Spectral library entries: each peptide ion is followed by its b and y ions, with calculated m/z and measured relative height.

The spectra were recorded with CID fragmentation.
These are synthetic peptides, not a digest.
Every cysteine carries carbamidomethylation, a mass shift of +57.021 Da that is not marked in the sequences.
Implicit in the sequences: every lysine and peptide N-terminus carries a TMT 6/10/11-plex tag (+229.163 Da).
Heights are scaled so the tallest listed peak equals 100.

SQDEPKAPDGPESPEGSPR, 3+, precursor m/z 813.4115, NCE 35
416.225 4 y4
445.261 1 b2
560.288 20 b3
572.324 5 b6²⁺
607.843 15 b7²⁺
642.321 2 y6
689.330 8 b4
713.883 100 b9²⁺
729.353 6 y7
742.393 3 b10²⁺
855.441 6 b12²⁺
875.452 7 y15²⁺
898.957 2 b13²⁺
939.973 14 y16²⁺
955.448 1 y9
997.487 1 y17²⁺
1012.469 45 y10
1084.031 2 b17²⁺
1132.558 3 b18²⁺
1143.641 2 b6
1214.678 1 b7
1224.549 6 y12
1295.586 1 y13

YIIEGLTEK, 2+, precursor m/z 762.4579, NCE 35
376.276 41 y1
393.234 70 b1
505.318 28 y2
506.318 81 b2
606.366 55 y3
619.402 67 b3
719.450 18 y4
748.444 84 b4
776.472 95 y5
805.466 30 b5
905.514 77 y6
918.550 41 b6
1018.598 100 y7
1019.597 46 b7
1131.682 70 y8
1148.640 27 b8

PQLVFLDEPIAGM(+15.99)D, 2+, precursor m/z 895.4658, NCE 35
281.080 4 y2
338.102 15 y3
409.139 27 y4
455.282 5 b2
522.223 3 y5
568.366 10 b3
619.276 91 y6
667.434 62 b4
748.318 22 y7
814.502 34 b5
863.345 82 y8
927.586 37 b6
976.429 24 y9
1042.613 32 b7
1123.498 37 y10
1171.656 100 b8
1222.566 5 y11
1268.709 1 b9
1335.650 1 y12
1381.793 52 b10
1452.830 31 b11
1509.851 7 b12

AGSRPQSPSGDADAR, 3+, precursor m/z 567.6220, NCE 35
246.156 23 y2
432.220 3 y4
635.323 18 b11²⁺
670.841 1 b12²⁺
728.355 100 b13²⁺
763.873 2 b14²⁺
788.353 1 y8

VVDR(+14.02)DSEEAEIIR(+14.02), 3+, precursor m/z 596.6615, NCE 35
189.135 18 y1
272.676 1 y4²⁺
302.219 5 y2
329.239 14 b1
357.229 8 b4²⁺
372.716 1 y6²⁺
415.303 76 y3
428.307 9 b2
458.258 5 b6²⁺
480.753 3 y8²⁺
522.780 31 b7²⁺
538.267 2 y9²⁺
543.334 54 b3
544.345 28 y4
587.301 44 b8²⁺
615.382 31 y5
623.325 100 y10²⁺
680.839 4 y11²⁺
687.341 98 b10²⁺
713.451 3 b4
730.373 23 y12²⁺
743.883 74 b11²⁺
744.425 82 y6
800.425 45 b12²⁺
828.478 2 b5
873.468 9 y7
960.500 24 y8
1075.527 7 y9
1373.675 3 b10
1486.759 2 b11